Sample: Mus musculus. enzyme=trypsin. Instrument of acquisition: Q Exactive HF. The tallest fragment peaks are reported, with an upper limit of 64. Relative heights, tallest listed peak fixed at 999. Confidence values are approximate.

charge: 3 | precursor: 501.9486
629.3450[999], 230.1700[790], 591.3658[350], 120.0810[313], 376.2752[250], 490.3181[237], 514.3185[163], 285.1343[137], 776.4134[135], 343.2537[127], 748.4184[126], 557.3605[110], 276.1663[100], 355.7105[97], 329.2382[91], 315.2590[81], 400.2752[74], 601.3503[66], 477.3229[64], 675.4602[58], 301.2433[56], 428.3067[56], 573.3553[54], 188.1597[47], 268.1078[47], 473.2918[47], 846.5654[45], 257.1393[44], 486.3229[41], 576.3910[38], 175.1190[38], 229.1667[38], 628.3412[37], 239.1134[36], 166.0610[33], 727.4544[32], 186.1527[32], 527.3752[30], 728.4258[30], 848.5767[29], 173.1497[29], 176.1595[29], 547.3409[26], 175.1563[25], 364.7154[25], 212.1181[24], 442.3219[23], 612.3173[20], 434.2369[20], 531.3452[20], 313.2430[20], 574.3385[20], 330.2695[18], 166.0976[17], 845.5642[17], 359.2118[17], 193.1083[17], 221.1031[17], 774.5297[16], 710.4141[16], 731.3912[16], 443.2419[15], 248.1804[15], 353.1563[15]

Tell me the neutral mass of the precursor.
Subtract 1.00728 from the m/z and multiply the result by 3: 1502.824 Da.

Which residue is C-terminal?
That is lysine (K).

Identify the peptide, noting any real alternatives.
[TMT6plex]-LGNDFHTNK[TMT6plex]
Conf.: very high

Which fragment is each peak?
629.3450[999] b4, 230.1700[790] intact tag, 591.3658[350] y3, 120.0810[313] imm. F, 376.2752[250] y1, 490.3181[237] y2, 514.3185[163] b3, 285.1343[137] int FH, 776.4134[135] b5, 343.2537[127] b1, 748.4184[126] a5, 557.3605[110] unassigned, 276.1663[100] unassigned, 355.7105[97] y4-H2O++, 329.2382[91] unassigned, 315.2590[81] a1, 400.2752[74] b2, 601.3503[66] a4, 477.3229[64] unassigned, 675.4602[58] unassigned, 301.2433[56] unassigned, 428.3067[56] unassigned, 573.3553[54] y3-H2O, 188.1597[47] unassigned, 268.1078[47] unassigned, 473.2918[47] y2-NH3, 846.5654[45] unassigned, 257.1393[44] int FH-CO, 486.3229[41] a3, 576.3910[38] unassigned, 175.1190[38] unassigned, 229.1667[38] unassigned, 628.3412[37] unassigned, 239.1134[36] int HT, 166.0610[33] unassigned, 727.4544[32] unassigned, 186.1527[32] unassigned, 527.3752[30] unassigned, 728.4258[30] y4, 848.5767[29] unassigned, 173.1497[29] unassigned, 176.1595[29] unassigned, 547.3409[26] unassigned, 175.1563[25] unassigned, 364.7154[25] y4++, 212.1181[24] unassigned, 442.3219[23] unassigned, 612.3173[20] b4-NH3, 434.2369[20] unassigned, 531.3452[20] unassigned, 313.2430[20] unassigned, 574.3385[20] y3-NH3, 330.2695[18] unassigned, 166.0976[17] unassigned, 845.5642[17] unassigned, 359.2118[17] unassigned, 193.1083[17] unassigned, 221.1031[17] int HT-H2O, 774.5297[16] unassigned, 710.4141[16] y4-H2O, 731.3912[16] unassigned, 443.2419[15] unassigned, 248.1804[15] unassigned, 353.1563[15] int HTN

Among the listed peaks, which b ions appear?
b1, b2, b3, b4 and b5.

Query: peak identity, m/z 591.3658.
It is y3 at m/z 591.3658: the last 3 residues (TNK), charge 1+.